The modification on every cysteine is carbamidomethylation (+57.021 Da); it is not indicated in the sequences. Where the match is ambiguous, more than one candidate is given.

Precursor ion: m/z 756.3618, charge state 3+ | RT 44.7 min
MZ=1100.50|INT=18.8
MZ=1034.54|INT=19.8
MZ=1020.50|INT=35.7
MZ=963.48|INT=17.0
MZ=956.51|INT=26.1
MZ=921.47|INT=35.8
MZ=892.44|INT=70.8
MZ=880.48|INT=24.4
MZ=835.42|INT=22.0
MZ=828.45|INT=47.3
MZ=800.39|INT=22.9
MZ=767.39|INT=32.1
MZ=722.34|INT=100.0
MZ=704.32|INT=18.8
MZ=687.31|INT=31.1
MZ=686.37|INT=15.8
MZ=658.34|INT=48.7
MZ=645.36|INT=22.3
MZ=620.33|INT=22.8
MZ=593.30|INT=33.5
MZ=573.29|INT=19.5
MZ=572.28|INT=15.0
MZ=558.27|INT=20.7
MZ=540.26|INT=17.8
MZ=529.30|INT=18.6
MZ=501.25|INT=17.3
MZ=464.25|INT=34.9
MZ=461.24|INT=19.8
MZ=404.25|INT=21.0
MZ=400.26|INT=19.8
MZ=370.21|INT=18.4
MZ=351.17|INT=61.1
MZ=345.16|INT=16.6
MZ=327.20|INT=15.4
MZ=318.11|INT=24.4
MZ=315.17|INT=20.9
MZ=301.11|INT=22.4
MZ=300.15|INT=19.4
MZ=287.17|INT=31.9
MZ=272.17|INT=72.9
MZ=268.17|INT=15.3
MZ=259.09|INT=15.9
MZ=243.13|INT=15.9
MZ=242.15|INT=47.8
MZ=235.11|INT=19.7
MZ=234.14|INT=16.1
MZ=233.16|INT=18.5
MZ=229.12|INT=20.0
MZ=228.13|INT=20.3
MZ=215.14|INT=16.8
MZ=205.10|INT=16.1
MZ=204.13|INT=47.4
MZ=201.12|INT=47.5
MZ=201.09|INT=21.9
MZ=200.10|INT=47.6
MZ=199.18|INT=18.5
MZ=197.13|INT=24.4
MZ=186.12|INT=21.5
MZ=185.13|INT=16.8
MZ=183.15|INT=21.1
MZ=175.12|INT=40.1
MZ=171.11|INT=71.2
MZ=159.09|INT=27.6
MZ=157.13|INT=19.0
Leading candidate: GIAQMADIQGDFGAGIEELM(ox)GK
Match probability: 99%
Monoisotopic mass: 2266.0610 Da; Error: +1.1 ppm; Share of listed intensity explained: 53%; Bonds covered: 17 of 21; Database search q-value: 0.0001; Protein match: AAA domain-containing protein (Cthe_3191, A3DKA7); Location: 381-402; Order not fixed by the main ion series: G1-I2, Q9-D11, G21-K22
Explained peaks:
204.13: y2
351.17: y3
464.25: y4
593.30: y5
722.34: y6
835.42: y7
892.44: y8
963.48: y9
1020.50: y10
171.11: b2
242.15: b3
370.21: b4
501.25: b5
572.28: b6
687.31: b7
800.39: b8
1100.50: b11
186.12: y2-H2O
287.17: y3-CH4SO
400.26: y4-CH4SO
529.30: y5-CH4SO
658.34: y6-CH4SO
704.32: y6-H2O
828.45: y8-CH4SO
956.51: y10-CH4SO
300.15: internal-ADI
301.11: internal-QGD
318.11: internal-MAD

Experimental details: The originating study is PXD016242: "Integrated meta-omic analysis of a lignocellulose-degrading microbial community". Digest: trypsin. Spectra were recorded on Q Exactive using HCD fragmentation.